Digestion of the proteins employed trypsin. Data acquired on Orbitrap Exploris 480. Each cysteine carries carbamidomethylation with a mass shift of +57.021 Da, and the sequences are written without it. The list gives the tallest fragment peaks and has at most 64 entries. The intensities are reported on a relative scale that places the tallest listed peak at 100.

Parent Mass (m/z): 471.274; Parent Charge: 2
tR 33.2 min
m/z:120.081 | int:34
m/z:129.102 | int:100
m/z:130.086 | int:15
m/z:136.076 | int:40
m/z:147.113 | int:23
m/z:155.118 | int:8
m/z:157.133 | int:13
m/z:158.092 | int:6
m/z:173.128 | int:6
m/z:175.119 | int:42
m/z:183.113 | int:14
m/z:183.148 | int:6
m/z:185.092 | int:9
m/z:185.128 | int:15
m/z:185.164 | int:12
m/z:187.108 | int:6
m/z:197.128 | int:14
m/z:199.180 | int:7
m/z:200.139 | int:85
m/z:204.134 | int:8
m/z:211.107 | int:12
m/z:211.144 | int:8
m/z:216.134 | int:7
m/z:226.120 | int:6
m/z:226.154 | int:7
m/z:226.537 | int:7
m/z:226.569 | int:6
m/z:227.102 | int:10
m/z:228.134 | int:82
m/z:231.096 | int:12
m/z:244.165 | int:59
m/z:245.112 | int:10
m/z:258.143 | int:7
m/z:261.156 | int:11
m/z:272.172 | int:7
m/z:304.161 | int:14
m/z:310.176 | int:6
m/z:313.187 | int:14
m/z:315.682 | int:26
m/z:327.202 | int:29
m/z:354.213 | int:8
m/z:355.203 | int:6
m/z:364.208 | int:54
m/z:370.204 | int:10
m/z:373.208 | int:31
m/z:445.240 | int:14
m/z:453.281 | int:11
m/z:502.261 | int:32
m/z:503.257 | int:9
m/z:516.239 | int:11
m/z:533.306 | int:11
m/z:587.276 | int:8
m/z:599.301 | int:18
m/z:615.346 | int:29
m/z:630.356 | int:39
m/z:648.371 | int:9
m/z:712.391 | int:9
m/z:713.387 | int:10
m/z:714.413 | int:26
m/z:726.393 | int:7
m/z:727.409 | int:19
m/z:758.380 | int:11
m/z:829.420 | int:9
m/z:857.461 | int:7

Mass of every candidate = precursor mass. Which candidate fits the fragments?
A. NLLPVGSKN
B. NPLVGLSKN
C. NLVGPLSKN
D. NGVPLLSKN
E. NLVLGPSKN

Choose E, NLVLGPSKN.

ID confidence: 0.99
Peaks accounted for:
- y2, 261.16
- y4, 445.24
- y5, 502.26
- y6, 615.35
- y7, 714.41
- b2, 228.13
- b3, 327.20
- b2-NH3, 211.11
- b3-NH3, 310.18
- a2, 200.14
- int(PSK), 313.19